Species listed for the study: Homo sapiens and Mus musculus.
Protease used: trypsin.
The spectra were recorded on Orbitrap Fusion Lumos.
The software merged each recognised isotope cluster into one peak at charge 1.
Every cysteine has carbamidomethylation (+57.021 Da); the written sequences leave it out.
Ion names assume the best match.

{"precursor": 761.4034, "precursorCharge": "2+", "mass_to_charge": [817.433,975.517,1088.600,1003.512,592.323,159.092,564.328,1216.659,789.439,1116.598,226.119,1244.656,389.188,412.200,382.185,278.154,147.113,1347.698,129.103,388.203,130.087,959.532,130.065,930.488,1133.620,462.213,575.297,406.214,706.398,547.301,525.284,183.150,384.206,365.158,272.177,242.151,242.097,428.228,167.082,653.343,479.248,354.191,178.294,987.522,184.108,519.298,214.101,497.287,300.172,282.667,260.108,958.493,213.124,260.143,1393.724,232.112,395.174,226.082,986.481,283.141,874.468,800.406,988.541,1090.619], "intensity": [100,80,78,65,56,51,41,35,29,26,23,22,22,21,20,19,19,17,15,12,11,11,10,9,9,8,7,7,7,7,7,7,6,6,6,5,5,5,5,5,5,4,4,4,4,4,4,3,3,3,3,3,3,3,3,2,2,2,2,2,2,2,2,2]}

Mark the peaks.
129.103  y1-H2O+
130.087  y1-NH3+
147.113  y1+
159.092  imm(W)
226.082  b2+
226.119  int PQ
232.112  int QM-CO
242.151  int IQ
260.108  int QM
260.143  y2-H2O+
272.177  int WI-CO
278.154  y2+
300.172  int WI
354.191  a3+
365.158  b3-NH3+
382.185  b3+
388.203  y3-H2O+
389.188  y3-NH3+
406.214  y3+
412.200  int PQW
428.228  int QWI
462.213  b4-NH3+
519.298  y4+
525.284  int IPQW
564.328  a5+
575.297  b5-NH3+
592.323  b5+
653.343  int PQWIQ
789.439  a7+
800.406  b7-NH3+
817.433  b7+
930.488  y7+
975.517  a8+
986.481  b8-NH3+
1003.512  b8+
1088.600  a9+
1116.598  b9+
1216.659  a10+
1244.656  b10+

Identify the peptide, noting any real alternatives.
[Gln->pyro-Glu]-QNRPIPQWIQMK [confident, 99%]